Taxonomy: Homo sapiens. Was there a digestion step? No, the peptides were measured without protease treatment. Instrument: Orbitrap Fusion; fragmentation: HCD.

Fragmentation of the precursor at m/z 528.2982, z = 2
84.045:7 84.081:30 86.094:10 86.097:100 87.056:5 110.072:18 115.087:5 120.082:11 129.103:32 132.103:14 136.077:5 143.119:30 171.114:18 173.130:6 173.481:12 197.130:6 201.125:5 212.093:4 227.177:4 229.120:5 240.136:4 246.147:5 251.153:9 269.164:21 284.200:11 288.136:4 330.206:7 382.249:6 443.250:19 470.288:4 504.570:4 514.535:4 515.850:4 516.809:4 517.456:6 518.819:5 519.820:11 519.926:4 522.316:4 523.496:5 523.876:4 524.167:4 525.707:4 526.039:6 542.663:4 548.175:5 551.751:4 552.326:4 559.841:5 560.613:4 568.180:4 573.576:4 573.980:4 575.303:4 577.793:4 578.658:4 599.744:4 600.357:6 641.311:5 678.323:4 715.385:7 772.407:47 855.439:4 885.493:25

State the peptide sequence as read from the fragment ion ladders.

A neutral mass of 1054.582 Da follows from the precursor at m/z 528.2982 with charge 2+.

y fragments, read from the C-terminus, starting with one water and one proton (19.018):
y1 132.103: +113.085 = L/I
y2 269.164: +137.061 = H
y3 382.249: +113.085 = L/I
y5 600.357: +218.108 = a gap that could be A + F
y6 715.385: +115.028 = D
y7 772.407: +57.022 = G
y8 885.493: +113.086 = L/I
Last y ion to MH+: 170.10 = a gap that could be A + V, or G + L/I

b series | from N-terminus | start H+ (1.007):
b2 171.114: +170.107 = a gap that could be A + V, or G + L/I
b3 284.200: +113.086 = L/I

So far the sequence reads {170.107}LGD{218.108}LHL, with masses in place of the unread parts. Any L could be I.

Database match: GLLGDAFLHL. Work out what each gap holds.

The gap of 170.107 is GL, calculated 170.106.
The gap of 218.108 is AF, calculated 218.106.
Whole peptide: calculated 1054.581 Da, measured 1054.582.

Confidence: 99%
Annotated peaks:
86.10 immonium L/I
110.07 immonium H
120.08 immonium F
132.10 y1
143.12 a2
171.11 b2
227.18 LL internal
251.15 y2-H2O
269.16 y2
284.20 b3
382.25 y3
443.25 y8^2+
600.36 y5
715.39 y6
772.41 y7
885.49 y8